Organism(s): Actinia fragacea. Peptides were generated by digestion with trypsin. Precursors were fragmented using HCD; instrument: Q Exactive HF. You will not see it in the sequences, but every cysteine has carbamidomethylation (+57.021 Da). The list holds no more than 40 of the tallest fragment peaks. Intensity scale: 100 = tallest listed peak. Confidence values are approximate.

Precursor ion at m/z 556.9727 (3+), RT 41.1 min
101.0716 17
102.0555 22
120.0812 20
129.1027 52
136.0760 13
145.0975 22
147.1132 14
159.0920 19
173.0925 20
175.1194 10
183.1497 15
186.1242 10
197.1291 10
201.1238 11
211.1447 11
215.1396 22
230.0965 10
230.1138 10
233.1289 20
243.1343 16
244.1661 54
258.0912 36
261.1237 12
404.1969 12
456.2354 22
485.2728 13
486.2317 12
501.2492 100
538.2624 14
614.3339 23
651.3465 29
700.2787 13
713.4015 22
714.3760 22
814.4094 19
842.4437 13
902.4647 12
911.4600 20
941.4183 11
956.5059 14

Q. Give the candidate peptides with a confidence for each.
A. {"GKGEITQLEVIPCPK": "very high"}

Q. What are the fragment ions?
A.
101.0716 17 Q immonium
102.0555 22 E immonium
120.0812 20 ?
129.1027 52 y1-H2O
136.0760 13 ?
145.0975 22 ?
147.1132 14 y1
159.0920 19 ?
173.0925 20 ?
175.1194 10 ?
183.1497 15 ?
186.1242 10 b2
197.1291 10 ?
201.1238 11 ?
211.1447 11 ?
215.1396 22 ?
230.0965 10 ?
230.1138 10 ?
233.1289 20 ?
243.1343 16 ?
244.1661 54 y2
258.0912 36 ?
261.1237 12 ?
404.1969 12 y3
456.2354 22 ?
485.2728 13 b5
486.2317 12 ?
501.2492 100 y4
538.2624 14 ?
614.3339 23 y5
651.3465 29 ?
700.2787 13 ?
713.4015 22 y6
714.3760 22 b7
814.4094 19 ?
842.4437 13 y7
902.4647 12 ?
911.4600 20 ?
941.4183 11 ?
956.5059 14 b9